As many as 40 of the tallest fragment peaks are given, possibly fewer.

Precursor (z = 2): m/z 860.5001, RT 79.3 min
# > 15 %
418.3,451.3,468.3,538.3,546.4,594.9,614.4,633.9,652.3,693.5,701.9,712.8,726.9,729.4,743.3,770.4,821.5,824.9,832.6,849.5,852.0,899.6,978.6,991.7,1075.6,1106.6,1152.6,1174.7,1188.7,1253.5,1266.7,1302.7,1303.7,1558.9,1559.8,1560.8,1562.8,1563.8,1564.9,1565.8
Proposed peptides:
* [TMTpro]-IQFQGLDYK[TMTpro] (near certain, 99%)
Modifications: a TMTpro tag on the N-terminus and a TMTpro tag on K9
Formula: C68[13C]14H128N14[15N]4O21
Theoretical neutral mass: 1718.9853 Da
Precursor error: +0.2 ppm
Intensity explained: 34%
Organism: Streptomyces formicae
Observed mass: 1718.986 Da
Stretches of unproven order: G5-L6
Labelled peaks: 418.3 b1, 451.3 y1, 546.4 b2, 614.4 y2, 652.3 y8++, 693.5 b3, 729.4 y3, 821.5 b4, 899.6 y5, 991.7 b6, 1106.6 b7, 1174.7 y7, 1302.7 y8, 1303.7 y8 M+1

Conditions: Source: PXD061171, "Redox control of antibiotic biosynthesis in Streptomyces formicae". The specimen is from Streptomyces formicae. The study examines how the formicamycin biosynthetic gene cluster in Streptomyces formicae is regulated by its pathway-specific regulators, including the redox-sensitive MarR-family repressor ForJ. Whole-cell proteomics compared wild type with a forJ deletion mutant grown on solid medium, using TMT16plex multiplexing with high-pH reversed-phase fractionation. Sample details: material: whole-cell biomass; medium: SFM agar; time: 5 days growth. Proteins were digested with trypsin. The instrument was Orbitrap Eclipse, and the fragmentation method was CID. The fragment scans are low resolution (about ±0.5 m/z).